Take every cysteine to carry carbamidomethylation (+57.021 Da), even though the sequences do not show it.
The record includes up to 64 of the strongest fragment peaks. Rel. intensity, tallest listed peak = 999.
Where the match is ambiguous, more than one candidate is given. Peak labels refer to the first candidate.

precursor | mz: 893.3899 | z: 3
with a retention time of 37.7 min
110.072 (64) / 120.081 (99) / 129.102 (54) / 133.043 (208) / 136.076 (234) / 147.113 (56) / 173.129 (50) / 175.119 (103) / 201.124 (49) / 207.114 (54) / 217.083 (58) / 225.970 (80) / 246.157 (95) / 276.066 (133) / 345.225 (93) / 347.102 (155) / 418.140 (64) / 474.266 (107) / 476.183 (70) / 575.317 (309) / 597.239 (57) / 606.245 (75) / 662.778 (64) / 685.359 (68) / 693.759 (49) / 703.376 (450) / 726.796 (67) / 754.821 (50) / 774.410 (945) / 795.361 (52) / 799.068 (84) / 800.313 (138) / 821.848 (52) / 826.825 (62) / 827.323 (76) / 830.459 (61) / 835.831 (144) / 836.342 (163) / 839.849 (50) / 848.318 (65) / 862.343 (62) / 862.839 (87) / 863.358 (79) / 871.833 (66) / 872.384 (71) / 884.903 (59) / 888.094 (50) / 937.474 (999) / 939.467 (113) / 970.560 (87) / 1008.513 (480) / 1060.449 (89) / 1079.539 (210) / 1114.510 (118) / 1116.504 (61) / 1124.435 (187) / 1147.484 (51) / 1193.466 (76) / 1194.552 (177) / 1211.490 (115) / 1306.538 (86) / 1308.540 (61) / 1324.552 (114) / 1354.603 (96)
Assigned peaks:
110.072  immonium H
133.043  immonium C(cam)
136.076  immonium Y
173.129  internal SL-CO
175.119  y1
201.124  internal SL
217.083  b2
246.157  y2
276.066  internal CD
345.225  y3
347.102  internal CDA
418.140  internal CDAA
474.266  y4
476.183  internal SLCD
575.317  y5
597.239  b10-H2O^2+
606.245  b10^2+
662.778  b11^2+
685.359  y6-H2O
703.376  y6
774.410  y7
800.313  b13^2+
826.825  b14-H2O^2+
827.323  b14-H2O^2+ 13C
835.831  b14^2+
862.343  b15-H2O^2+
862.839  b15-H2O^2+ 13C
937.474  y8
1008.513  y9
1060.449  b9-CH4SO
1079.539  y10
1124.435  b9
1193.466  b10-H2O
1194.552  y11
1211.490  b10
1306.538  b11-H2O
1324.552  b11
1354.603  y12
Putative peptide: SEM[+15.9949]EM[+15.9949]AHLYSLCDAAYAQTEVAR (confidence 99%)
Explained intensity: 78% | Bonds covered: 15 of 22 | Neutral mass: 2677.148 Da | Stretches of unproven order: S1-E2, M3-Y9

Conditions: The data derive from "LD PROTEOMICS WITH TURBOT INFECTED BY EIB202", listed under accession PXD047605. The sample derives from Scophthalmus maximus. The protease used was trypsin. Spectra were recorded on Q Exactive HF using HCD fragmentation.